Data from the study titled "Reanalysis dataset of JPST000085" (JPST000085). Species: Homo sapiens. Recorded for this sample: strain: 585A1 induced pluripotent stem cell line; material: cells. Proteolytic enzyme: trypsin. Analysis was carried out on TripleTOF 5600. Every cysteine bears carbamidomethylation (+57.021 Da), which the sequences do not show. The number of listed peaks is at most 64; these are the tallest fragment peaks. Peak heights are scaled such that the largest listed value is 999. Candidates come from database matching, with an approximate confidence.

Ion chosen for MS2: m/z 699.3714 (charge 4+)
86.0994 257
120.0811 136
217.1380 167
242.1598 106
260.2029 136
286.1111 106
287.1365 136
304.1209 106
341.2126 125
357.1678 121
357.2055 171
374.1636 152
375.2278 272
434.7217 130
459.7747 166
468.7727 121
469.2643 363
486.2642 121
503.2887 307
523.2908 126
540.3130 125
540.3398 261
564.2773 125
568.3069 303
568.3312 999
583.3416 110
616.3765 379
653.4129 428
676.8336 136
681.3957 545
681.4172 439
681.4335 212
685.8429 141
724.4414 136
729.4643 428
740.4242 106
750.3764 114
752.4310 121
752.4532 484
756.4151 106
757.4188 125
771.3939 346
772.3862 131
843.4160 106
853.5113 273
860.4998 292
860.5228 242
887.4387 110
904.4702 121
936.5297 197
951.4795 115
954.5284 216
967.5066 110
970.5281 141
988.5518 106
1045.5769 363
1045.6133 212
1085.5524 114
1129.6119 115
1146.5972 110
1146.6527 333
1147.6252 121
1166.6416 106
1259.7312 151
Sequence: RGPTGVIATTMTDSFLTGQMLLQDLK - high
Modifications: none | Formula: C121H204N32O39S2 | Calculated mass: 2793.4405 Da | Precursor error: +5.7 ppm | Intensity explained: 51% | Bonds covered: 14 of 25 | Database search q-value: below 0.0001 | Precursor neutral mass: 2793.456 Da
Labelled peaks: imm(L/I) at 86.0994, imm(F) at 120.0811, y2 at 260.2029, int TGQ at 287.1365, b7++ at 341.2126, y3 at 375.2278, b10-H2O++ at 468.7727, b10-NH3++ at 469.2643, y4-NH3 at 486.2642, y4 at 503.2887, y9++ at 523.2908, b6 at 568.3312, y5 at 616.3765, a7 at 653.4129, b7 at 681.3957, b14-H2O++ at 685.8429, y6 at 729.4643, b8 at 752.4310, y7 at 860.4998, b10-H2O at 936.5297, b10 at 954.5284, y8-H2O at 970.5281, y8 at 988.5518, y9 at 1045.5769, y10-NH3 at 1129.6119, y10 at 1146.5972, y11 at 1259.7312